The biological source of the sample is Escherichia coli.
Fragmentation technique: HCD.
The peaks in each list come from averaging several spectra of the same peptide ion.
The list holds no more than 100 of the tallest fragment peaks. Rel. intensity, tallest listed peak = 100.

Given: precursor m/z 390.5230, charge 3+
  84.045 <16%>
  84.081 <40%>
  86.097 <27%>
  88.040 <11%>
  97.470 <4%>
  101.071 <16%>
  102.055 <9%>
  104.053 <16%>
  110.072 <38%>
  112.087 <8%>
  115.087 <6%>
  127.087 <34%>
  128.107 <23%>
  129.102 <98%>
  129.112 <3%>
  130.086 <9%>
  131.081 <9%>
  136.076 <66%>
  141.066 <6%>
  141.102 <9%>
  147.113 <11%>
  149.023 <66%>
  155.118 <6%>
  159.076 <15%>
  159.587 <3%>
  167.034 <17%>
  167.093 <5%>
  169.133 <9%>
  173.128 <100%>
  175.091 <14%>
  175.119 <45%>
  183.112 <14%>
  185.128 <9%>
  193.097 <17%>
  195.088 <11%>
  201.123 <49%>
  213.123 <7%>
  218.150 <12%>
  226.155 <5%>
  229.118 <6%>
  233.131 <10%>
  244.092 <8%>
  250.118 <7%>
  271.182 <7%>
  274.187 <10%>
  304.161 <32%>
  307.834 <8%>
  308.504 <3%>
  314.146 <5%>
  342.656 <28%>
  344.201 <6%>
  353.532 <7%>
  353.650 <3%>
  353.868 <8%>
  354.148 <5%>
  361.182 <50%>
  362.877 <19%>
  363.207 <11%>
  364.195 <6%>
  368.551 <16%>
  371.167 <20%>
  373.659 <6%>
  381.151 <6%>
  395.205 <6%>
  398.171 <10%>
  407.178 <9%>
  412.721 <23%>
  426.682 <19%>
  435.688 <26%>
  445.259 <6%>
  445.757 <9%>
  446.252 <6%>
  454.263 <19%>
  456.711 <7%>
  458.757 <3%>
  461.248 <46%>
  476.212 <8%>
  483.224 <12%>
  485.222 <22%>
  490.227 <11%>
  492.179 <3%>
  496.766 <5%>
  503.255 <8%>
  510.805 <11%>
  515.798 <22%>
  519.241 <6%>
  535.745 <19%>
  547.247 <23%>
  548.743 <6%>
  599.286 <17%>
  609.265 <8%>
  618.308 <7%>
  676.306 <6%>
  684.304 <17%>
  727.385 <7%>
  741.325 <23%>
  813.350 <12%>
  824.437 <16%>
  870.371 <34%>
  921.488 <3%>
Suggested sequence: VTVEGHADE[Carbamidomethyl]R
ID confidence: 70%
Other contenders: VTVEGHAD[Carbamidomethyl]ER (25%)
The doubt is over which residue is modified.
From protein: Peptidoglycan-associated lipoprotein (pal, P0A912)
Species: Escherichia coli
Peak identities (first sequence): [(84.045, "immonium E-H2O"), (88.040, "immonium D"), (102.055, "immonium E"), (110.072, "immonium H"), (112.087, "immonium R-NH3"), (129.112, "immonium R"), (173.128, "a2"), (175.119, "y1"), (183.112, "b2-H2O"), (201.123, "b2"), (342.656, "y5^2"), (361.182, "y2"), (371.167, "y6^2"), (381.151, "int. GHAD"), (426.682, "y7-H2O^2"), (435.688, "y7^2"), (476.212, "y3"), (485.222, "y8^2"), (535.745, "y9^2"), (547.247, "y4"), (684.304, "y5"), (741.325, "y6"), (870.371, "y7")]